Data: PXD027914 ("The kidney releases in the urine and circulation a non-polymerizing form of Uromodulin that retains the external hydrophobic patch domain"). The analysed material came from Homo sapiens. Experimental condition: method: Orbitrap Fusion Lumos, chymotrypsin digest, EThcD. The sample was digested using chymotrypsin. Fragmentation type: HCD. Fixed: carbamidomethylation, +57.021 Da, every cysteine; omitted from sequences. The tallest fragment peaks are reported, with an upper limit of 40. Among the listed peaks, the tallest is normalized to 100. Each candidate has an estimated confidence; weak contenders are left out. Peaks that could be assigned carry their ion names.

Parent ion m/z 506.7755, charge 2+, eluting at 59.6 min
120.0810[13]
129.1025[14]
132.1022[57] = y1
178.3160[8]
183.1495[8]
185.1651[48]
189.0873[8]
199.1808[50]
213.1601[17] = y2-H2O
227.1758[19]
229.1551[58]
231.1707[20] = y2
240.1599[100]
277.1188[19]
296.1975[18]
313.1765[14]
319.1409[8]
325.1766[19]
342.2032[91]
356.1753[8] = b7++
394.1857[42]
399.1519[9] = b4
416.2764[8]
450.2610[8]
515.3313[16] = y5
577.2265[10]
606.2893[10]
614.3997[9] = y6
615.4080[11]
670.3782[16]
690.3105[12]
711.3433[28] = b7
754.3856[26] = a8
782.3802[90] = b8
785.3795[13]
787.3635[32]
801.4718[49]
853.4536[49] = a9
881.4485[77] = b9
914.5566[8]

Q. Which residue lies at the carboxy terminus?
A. That is leucine or isoleucine (L/I).

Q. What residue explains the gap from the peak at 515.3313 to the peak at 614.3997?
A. They sit 99.0684 apart, and that matches valine (V) (residue mass 99.0684).

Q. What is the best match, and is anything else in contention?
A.
1. (pyro)-QADTVRGAVL	almost certain, 99%

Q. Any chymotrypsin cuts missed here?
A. No missed cleavages.

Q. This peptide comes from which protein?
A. Sulfhydryl oxidase 1 (QSOX1, O00391), residues 46 to 55.

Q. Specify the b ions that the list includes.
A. b4, b7, b8 and b9.

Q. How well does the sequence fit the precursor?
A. We calculate m/z 506.7747, so the error is +1.5 ppm.